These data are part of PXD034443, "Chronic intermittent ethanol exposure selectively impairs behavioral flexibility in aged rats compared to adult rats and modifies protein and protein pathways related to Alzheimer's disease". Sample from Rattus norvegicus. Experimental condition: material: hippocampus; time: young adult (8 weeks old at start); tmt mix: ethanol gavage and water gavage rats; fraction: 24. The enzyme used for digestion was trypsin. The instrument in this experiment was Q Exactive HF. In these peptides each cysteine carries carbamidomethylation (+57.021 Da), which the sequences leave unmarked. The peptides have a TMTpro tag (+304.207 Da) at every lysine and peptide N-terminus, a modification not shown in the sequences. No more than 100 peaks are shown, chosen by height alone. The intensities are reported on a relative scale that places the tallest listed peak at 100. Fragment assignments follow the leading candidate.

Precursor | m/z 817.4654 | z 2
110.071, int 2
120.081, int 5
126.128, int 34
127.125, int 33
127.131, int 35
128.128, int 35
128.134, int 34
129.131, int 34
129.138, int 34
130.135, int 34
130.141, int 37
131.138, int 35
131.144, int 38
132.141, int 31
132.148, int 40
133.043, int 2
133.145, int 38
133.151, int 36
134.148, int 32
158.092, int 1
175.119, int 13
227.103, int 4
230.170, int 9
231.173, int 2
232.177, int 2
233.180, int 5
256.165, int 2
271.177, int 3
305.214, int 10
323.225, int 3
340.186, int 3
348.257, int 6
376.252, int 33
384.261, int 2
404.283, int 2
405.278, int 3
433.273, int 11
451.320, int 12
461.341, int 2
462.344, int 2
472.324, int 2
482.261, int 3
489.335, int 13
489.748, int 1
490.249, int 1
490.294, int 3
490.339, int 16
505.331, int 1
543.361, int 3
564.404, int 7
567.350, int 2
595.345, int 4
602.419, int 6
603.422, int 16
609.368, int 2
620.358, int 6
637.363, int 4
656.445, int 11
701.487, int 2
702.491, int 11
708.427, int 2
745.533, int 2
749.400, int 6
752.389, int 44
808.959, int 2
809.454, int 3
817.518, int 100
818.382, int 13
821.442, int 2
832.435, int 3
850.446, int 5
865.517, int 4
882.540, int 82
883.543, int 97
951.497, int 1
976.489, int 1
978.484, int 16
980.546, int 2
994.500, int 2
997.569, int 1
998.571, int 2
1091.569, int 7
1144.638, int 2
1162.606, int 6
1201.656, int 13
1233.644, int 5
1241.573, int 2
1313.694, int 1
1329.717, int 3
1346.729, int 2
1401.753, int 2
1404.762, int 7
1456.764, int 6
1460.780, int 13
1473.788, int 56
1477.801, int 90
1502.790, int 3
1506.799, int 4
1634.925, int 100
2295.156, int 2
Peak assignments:
120.081 → imm F
126.128 → reporter
127.125 → reporter
127.131 → reporter
128.128 → reporter
128.134 → reporter
129.131 → reporter
129.138 → reporter
130.135 → reporter
130.141 → reporter
131.138 → reporter
131.144 → reporter
132.141 → reporter
132.148 → reporter
133.145 → reporter
133.151 → reporter
134.148 → reporter
158.092 → y1-NH3
175.119 → y1
256.165 → internal IAA
271.177 → y2-NH3
305.214 → tag ion
340.186 → internal PEI
384.261 → y3-NH3
405.278 → a1
433.273 → b1
472.324 → y4
482.261 → internal PEIAA
490.294 → b2
543.361 → y5
595.345 → internal PEIAAL
609.368 → a3
637.363 → b3
656.445 → y6
752.389 → b4
808.959 → parent-NH3++
809.454 → parent-NH3++ isotope
865.517 → y8-NH3
882.540 → y8
978.484 → b6
980.546 → y9-NH3
997.569 → y9
1091.569 → b7
1144.638 → y10
1162.606 → b8
1201.656 → y11
1233.644 → b9
1346.729 → b10
First choice: QGFDPEIAALIR (prob. 0.99)
Mods: only the fixed ones
Precursor error: +0.2 ppm
Intensity explained: 55%
From protein: Transmembrane protein 178B (Tmem178b, A0A8I6A4J4)
Protein positions: 115-126
Observed mass: 1632.916 Da
Residues the ladder does not order: P5-E6